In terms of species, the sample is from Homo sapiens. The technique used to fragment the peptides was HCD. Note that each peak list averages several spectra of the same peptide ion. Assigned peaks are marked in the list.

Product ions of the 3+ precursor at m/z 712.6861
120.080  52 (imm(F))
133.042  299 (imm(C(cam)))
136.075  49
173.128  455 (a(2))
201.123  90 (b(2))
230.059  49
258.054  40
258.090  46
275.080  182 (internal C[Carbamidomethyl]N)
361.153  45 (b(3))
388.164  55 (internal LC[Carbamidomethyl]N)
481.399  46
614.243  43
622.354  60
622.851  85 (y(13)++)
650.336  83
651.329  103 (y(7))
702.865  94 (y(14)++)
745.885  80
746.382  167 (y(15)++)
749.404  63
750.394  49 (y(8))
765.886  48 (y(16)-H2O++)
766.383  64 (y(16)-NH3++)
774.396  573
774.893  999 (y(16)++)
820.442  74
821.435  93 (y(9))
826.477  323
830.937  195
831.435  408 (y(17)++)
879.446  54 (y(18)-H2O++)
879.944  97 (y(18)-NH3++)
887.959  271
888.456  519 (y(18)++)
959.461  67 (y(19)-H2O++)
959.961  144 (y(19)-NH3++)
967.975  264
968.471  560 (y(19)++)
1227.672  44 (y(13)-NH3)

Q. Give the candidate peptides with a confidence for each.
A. SLC[Carbamidomethyl]NLGSC[Carbamidomethyl]GPRIAVGGFRAGS - 0.99

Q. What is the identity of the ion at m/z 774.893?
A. The peak at m/z 774.893 is the ion y(16)++, which here means the last 16 residues (GSCGPRIAVGGFRAGS), charge 2+.

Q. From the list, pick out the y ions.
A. y7, y8, y9, y13, y14, y15, y16, y17, y18 and y19.

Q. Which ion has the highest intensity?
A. That peak, m/z 774.893, is y(16)++: the last 16 residues (GSCGPRIAVGGFRAGS), charge 2+.

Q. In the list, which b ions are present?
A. b2 and b3.